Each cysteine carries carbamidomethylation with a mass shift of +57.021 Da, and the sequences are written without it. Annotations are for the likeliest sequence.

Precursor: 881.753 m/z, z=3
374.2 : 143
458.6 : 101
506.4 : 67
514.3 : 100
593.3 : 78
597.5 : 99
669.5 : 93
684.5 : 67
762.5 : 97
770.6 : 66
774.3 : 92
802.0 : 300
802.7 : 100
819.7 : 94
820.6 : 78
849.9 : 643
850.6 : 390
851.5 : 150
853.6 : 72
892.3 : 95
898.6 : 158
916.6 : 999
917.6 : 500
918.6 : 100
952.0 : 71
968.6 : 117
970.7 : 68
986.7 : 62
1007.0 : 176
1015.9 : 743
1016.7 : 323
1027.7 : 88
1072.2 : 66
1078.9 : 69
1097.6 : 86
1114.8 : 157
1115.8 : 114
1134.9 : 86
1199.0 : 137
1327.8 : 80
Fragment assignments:
- 506.4: y(4)
- 762.5: y(7)
- 774.3: y(16)^2+
- 802.0: y(23)^3+
- 819.7: y(8)
- 898.6: y(9)-H2O
- 916.6: y(9)
- 917.6: y(9) iso1
- 968.6: b(8)
- 1015.9: y(20)^2+
- 1027.7: y(10)-NH3
- 1097.6: b(9)
- 1199.0: b(23)^2+
Top candidate: (-17.03)-QEPFEPKEEISGSGTQPGGAKEETK (fairly high, 90%)
Chemical formula: C113H175N29O44
Backbone bonds with an ion: 9 of 24
Measured neutral mass: 2642.237 Da

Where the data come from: Origin (species): Homo sapiens. BioID proximity biotinylation was used to map the in-cell neighbours of the invadopodia protein Tks5 in MDA-MB-231 breast cancer cells seeded on gelatin. Biotinylated proteins captured from cells expressing full-length Tks5-BirA*, PX-domain-deleted Tks5-BirA* (short form, not localized to invadopodia) or BirA* alone were compared by label-free quantification, with biological duplicates each injected three times. Sample details: strain: MDA-MB-231; material: cells; extract: avidin pulldown of biotinylated proteins. Protein cleavage by trypsin. The instrument was LTQ Orbitrap Velos. Expect fragment mass errors of up to 0.5 m/z.